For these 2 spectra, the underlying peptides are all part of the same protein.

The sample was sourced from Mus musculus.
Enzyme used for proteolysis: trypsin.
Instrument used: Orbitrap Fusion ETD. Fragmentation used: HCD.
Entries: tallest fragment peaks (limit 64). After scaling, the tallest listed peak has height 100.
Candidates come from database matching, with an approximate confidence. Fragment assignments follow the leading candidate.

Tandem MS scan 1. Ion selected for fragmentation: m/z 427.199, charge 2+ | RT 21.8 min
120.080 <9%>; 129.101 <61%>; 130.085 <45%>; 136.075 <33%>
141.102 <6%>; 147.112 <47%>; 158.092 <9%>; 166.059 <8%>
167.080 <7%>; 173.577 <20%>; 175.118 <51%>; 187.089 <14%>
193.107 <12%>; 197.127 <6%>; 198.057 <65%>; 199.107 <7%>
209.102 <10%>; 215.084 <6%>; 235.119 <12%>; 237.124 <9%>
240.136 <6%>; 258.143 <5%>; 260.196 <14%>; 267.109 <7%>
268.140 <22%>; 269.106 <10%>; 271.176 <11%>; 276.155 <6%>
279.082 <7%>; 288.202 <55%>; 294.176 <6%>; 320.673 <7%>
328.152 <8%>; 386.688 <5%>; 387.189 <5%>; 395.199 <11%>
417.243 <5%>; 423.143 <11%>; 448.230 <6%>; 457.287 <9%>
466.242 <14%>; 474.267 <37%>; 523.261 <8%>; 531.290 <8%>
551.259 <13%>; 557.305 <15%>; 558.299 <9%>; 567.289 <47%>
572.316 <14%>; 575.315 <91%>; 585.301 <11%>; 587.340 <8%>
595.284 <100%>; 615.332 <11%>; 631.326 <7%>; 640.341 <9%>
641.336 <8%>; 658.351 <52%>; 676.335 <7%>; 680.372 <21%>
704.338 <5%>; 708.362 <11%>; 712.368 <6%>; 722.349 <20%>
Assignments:
y(1) 175.118
y(2) 288.202
y(3) 417.243
y(4) 474.267
y(5) 575.315
y(6) 722.349
b(2) 279.082
y(1)-17 158.092
y(2)-17 271.176
y(5)-18 557.305
y(6)-64 658.351
y(6)-18 704.338
b(2)-64 215.084
parent-64^2 395.199
Sequence: MM[Oxidation]TGELR
Confidence in the match: almost certain, 99%

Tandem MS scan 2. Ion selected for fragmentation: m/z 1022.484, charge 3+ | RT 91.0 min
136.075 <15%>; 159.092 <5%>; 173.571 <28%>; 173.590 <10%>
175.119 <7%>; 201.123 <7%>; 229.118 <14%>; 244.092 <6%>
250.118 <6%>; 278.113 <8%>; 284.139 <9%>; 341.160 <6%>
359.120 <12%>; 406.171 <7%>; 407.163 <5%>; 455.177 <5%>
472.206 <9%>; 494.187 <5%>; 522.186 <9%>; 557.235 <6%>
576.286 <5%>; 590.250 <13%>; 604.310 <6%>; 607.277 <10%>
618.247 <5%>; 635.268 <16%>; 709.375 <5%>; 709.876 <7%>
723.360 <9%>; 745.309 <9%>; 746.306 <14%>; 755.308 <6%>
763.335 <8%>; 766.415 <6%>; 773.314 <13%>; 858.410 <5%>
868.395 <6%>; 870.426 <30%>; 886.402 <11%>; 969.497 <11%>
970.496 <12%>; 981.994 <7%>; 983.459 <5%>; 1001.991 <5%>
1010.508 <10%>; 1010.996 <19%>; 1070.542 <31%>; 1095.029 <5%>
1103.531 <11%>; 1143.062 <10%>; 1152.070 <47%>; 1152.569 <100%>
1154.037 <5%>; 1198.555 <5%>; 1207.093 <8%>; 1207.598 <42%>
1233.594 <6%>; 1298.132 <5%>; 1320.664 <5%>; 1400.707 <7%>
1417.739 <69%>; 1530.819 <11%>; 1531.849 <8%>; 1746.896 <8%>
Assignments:
y(1) 175.119
y(4) 576.286
y(5) 723.360
y(6) 870.426
y(7) 969.497
y(8) 1070.542
y(9) 1207.598
y(9)^2 604.310
y(10) 1320.664
y(11) 1417.739
y(11)^2 709.375
y(12) 1530.819
y(14) 1746.896
y(16)^2 981.994
y(17)^2 1010.508
y(18)^2 1103.531
y(19)^2 1152.070
b(2) 229.118
b(4) 472.206
b(5) 635.268
b(6) 763.335
y(11)-17 1400.707
y(17)-17^2 1001.991
y(18)-17^2 1095.029
y(19)-18^2 1143.062
y(20)-18^2 1207.093
b(4)-17 455.177
b(5)-17 618.247
b(6)-18 745.309
b(6)-17 746.306
a(2) 201.123
a(5) 607.277
int EN 244.092
int NY-28 250.118
int NY 278.113
int PW 284.139
int PWG 341.160
int DEN 359.120
int NYQ 406.171
int DENY 522.186
int PWGSE 557.235
imm Y 136.075
imm W 159.092
y(11)^2 isotope 709.876
y(7) isotope 970.496
y(19)^2 isotope 1152.569
Sequence: LDENYQPWGSESELPLHTVFFNTWR
Confidence in the match: almost certain, 99%

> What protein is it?
Lactoperoxidase (Lpo, Q5SW46).

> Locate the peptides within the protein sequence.
LDENYQPWGSESELPLHTVFFNTWR (476-500), MMTGELR (527-533).

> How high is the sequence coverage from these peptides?
Coverage by residue: 32 of 710 (5%).